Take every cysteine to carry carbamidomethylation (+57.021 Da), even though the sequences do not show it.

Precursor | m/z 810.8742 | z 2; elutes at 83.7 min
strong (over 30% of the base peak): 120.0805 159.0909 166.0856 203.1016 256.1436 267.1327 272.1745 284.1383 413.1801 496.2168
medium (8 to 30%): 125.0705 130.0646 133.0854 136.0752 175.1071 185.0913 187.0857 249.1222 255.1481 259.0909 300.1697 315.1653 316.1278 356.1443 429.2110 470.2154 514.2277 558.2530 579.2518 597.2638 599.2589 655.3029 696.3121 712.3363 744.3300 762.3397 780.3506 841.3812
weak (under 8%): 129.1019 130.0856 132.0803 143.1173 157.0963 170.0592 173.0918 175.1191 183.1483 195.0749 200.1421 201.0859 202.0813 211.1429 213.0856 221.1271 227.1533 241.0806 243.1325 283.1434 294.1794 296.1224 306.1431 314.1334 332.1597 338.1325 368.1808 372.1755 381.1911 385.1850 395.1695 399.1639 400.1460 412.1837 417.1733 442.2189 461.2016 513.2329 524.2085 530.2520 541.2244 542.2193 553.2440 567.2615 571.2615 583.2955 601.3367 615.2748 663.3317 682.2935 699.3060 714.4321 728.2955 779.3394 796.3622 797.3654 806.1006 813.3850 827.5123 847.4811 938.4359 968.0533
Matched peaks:
120.0805  imm F
159.0909  imm W
166.0856  y1
249.1222  y2-H2O
267.1327  y2
272.1745  a2
300.1697  b2
338.1325  EEP-H2O internal
356.1443  EEP internal
368.1808  y3
372.1755  IEE internal
381.1911  PWP internal
395.1695  EPW-H2O internal
399.1639  WET-H2O internal
413.1801  EPW internal
417.1733  WET internal
429.2110  b3
470.2154  WPW internal
514.2277  PWET internal
542.2193  EEPW internal
558.2530  b4
599.2589  WPWE internal
615.2748  PWETT internal
655.3029  b5
696.3121  PWPWE internal
762.3397  y6-H2O
780.3506  y6
813.3850  a6
841.3812  b6
938.4359  b7
Leading candidate: WIEEPWPWETTF
Match probability: 99%
Mods: none
Chemical formula: C81H101N15O21
Precursor mass error: +2.6 ppm
Share of listed intensity explained: 49%
Backbone bonds with an ion: 9 of 11
Order not fixed by the main ion series: W1-I2, W8-E9

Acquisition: Origin (species): Moorella thermoacetica ATCC 39073. The study asks how sporulation temperature affects the structure and protein composition of Moorella thermoacetica spores. Spores were produced at the optimal (55 °C) or low-limit (45 °C) temperature, and total spore protein extracts were compared by label-free shotgun proteomics on three biological replicates per temperature. Spores lysed by bead beating, proteins given a short SDS-PAGE migration and in-gel trypsin digestion; nanoLC C18 75-min gradient on a Q Exactive Plus, data-dependent HCD, label-free spectral counting. Sample conditions: strain: ATCC 39073; material: spores; treatment: sporulation at 55 °C; medium: meat liver agar; extract: total spore protein extract. Cleavage enzyme: trypsin. Data were collected with HCD fragmentation on Exactive Plus.